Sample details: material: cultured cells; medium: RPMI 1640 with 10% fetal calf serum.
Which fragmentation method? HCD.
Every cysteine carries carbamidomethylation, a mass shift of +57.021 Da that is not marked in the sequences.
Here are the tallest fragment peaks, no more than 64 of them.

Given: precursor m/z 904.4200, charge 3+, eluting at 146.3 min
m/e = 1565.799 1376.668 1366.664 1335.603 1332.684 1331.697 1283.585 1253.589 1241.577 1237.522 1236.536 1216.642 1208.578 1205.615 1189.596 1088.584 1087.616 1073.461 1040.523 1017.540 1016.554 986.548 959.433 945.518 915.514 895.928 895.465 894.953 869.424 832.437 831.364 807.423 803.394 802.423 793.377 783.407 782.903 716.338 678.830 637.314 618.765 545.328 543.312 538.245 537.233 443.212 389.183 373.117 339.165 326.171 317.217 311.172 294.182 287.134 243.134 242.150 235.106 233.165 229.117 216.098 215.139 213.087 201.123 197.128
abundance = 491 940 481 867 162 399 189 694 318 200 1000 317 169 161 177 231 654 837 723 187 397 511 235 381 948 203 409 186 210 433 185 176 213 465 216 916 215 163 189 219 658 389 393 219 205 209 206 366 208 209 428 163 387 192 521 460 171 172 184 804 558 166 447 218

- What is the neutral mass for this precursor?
  In daltons, 2710.238, from (m/z − 1.00728) × 3.

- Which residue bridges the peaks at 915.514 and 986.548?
  Difference 71.034, in line with alanine (A) (residue mass 71.037).

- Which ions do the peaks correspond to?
  y3 at 317.217, y5 at 545.328, y7 at 802.423, y8 at 915.514, y9 at 986.548, y10 at 1087.616, y11 at 1216.642, y12 at 1376.668, b6 at 716.338, b7 at 831.364, b9 at 959.433, b10 at 1073.461, b10(2+) at 537.233, b11 at 1236.536, b11(2+) at 618.765, b12 at 1335.603

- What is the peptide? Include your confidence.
  1. SSLHYQDAGNYVCETALQEVEGLK | 0.90

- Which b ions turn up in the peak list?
  b6, b7, b9, b10, b11 and b12.

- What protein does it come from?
  CD166 antigen (ALCAM, Q13740), residues 380 to 403.

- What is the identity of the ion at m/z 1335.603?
  m/z 1335.603, ion b12, the first 12 residues (SSLHYQDAGNYV), charge 1+.